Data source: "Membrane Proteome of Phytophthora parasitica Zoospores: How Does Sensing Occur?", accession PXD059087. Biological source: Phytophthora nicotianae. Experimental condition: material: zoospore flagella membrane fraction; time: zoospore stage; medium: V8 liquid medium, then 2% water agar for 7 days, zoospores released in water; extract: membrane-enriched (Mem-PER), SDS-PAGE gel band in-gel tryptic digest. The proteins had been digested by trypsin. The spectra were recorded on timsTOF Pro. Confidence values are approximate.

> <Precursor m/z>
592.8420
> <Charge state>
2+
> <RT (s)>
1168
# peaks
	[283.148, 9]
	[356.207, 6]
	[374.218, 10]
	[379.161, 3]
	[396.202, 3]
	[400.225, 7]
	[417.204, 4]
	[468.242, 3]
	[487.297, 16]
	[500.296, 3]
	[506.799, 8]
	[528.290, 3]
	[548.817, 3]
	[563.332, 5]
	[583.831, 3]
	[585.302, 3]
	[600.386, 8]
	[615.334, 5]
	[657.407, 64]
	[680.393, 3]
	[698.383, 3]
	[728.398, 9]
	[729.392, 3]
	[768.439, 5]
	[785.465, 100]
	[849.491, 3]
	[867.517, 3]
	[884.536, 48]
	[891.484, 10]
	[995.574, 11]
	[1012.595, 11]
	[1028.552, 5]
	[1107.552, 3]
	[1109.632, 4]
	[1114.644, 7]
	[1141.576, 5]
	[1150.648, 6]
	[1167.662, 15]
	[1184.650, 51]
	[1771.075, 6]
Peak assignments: 374.218 = y3; 487.297 = y4; 600.386 = y5; 657.407 = y6; 785.465 = y7; 884.536 = y8; 1012.595 = y9; 506.799 = y9²⁺; 400.225 = b4; 585.302 = b6; 698.383 = b7; 356.207 = y3-H2O; 768.439 = y7-NH3; 867.517 = y8-NH3; 995.574 = y9-NH3; 548.817 = y10-NH3²⁺; 583.831 = parent-H2O²⁺
Match: ATQVQGLLAQR (prob. 0.99)
Matched intensity: 65%
Bond coverage: 7 of 10
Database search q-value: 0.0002
Neutral mass: 1183.669 Da
Residues the ladder does not order: A1-T2, A9-R11